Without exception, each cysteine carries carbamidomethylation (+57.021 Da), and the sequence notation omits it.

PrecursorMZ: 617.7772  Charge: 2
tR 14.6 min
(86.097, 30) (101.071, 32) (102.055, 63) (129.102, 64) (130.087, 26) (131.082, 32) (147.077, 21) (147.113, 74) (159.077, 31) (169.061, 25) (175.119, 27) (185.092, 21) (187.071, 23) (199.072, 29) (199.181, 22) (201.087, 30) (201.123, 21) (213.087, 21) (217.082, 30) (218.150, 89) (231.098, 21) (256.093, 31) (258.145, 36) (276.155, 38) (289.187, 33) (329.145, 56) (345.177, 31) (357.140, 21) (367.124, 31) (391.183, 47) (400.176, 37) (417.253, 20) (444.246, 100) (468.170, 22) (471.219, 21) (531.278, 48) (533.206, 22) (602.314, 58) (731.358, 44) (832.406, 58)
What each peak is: 147.11 [y1+], 218.15 [y2+], 444.25 [y4+], 531.28 [y5+], 602.31 [y6+], 731.36 [y7+], 832.41 [y8+], 187.07 [b2+], 129.10 [y1-H2O+], 130.09 [y1-NH3+], 201.12 [y2-NH3+], 169.06 [b2-H2O+], 256.09 [b3-H2O+], 102.06 [a1+], 159.08 [a2+], 185.09 [internal SP], 199.07 [internal SE-H2O], 201.09 [internal EA], 213.09 [internal ET-H2O], 217.08 [internal SE], 231.10 [internal ET]
Proposed sequence: EGSETEASPEAK (confidence 99%)
PTMs: none
Error: +3.0 ppm
Cleavages seen: 8 of 11
From protein: MS Related Protein (msrp-2, O44898)
Species: Caenorhabditis elegans

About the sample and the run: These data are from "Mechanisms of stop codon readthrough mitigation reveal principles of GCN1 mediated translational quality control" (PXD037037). Species listed for the study: Caenorhabditis elegans and Homo sapiens. The proteins had been digested by trypsin. Fragmentation was carried out by HCD, with Q Exactive HF as the instrument.